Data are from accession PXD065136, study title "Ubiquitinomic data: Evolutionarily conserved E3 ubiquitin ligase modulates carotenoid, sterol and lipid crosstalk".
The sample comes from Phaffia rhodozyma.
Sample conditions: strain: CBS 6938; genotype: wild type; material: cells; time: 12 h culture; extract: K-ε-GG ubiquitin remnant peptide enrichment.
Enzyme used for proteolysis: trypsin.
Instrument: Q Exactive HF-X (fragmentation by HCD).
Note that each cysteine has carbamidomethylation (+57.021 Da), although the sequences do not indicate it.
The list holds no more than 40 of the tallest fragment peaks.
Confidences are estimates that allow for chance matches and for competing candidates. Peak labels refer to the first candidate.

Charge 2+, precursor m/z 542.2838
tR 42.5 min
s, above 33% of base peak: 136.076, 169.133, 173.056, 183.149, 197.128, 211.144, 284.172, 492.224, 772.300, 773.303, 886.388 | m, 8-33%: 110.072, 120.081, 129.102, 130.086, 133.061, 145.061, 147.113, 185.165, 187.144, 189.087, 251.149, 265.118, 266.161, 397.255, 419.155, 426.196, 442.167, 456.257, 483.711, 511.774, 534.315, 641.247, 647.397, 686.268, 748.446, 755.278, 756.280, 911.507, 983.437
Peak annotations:
147.113	y1
284.172	y2
397.255	y3
534.315	y4
647.397	y5
748.446	y6
911.507	y7
456.257	y7²⁺
173.056	b1
129.102	y1-H2O
130.086	y1-NH3
266.161	y2-H2O
419.155	b3-H2O
145.061	a1
110.072	imm. H
136.076	imm. Y
Plausible peptides:
- (carb)-EYTIHLHK | 0.90
Modified residues: carbamylation on the N-terminus
Calculated monoisotopic mass: 1082.5509 Da
Intensity explained: 34%
Source protein: 60s ribosomal protein l31 (A0A0F7SMD5)
Protein positions: 82-89
Species: Phaffia rhodozyma
Residues whose order the peaks leave open: none